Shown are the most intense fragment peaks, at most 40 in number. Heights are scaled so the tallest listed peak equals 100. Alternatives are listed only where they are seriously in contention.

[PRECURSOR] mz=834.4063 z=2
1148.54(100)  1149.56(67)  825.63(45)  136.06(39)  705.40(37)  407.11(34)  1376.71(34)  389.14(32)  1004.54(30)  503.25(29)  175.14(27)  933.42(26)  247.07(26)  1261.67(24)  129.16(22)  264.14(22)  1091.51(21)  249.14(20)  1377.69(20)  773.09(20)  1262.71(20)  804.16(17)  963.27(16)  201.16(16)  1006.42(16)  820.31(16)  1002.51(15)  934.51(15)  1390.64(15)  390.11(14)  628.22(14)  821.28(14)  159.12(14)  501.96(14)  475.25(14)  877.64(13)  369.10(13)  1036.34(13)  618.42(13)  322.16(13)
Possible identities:
#1 QYDIGSALDAMQSIR (confidence 99%)
PTMs: none
Elemental formula: C70H114N20O25S
Calculated mass: 1666.7985 Da
Error: -0.3 ppm
Cleavages seen: 10 of 14
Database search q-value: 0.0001
Protein match: Sequestosome-1 (sqstm1.L, Q6PGS1)
Location: 435-449
Observed mass: 1666.798 Da
Order taken from the database: Q1-Y2, A10-M11, Q12-I14
Fragment ions:
1148.54(100)[y11+]  1149.56(67)[y11+ isotope]  825.63(45)[precursor-H2O++]  136.06(39)[imm Y]  705.40(37)[y6+]  407.11(34)[b3+]  1376.71(34)[y13+]  389.14(32)[b3-H2O+]  1004.54(30)[y9+]  503.25(29)[y4+]  175.14(27)[y1+]  933.42(26)[y8+]  247.07(26)[?]  1261.67(24)[y12+]  129.16(22)[?]  264.14(22)[a2+]  1091.51(21)[y10+]  249.14(20)[?]  1377.69(20)[y13+ isotope]  773.09(20)[?]  1262.71(20)[y12+ isotope]  804.16(17)[?]  963.27(16)[b9+]  201.16(16)[?]  1006.42(16)[a10+]  820.31(16)[y7+]  1002.51(15)[?]  934.51(15)[y8+ isotope]  1390.64(15)[?]  390.11(14)[?]  628.22(14)[?]  821.28(14)[?]  159.12(14)[?]  501.96(14)[?]  475.25(14)[?]  877.64(13)[?]  369.10(13)[?]  1036.34(13)[?]  618.42(13)[?]  322.16(13)[?]

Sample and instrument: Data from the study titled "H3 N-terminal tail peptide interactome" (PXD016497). The sample was taken from Xenopus laevis. The sample: material: egg extract; extract: biotinylated H3.3 N-terminal tail peptide pull-down, streptavidin beads. The protease used was trypsin. The fragmentation method was HCD, and the measurements were made on Orbitrap Fusion. Fragment tolerance: 0.5 m/z.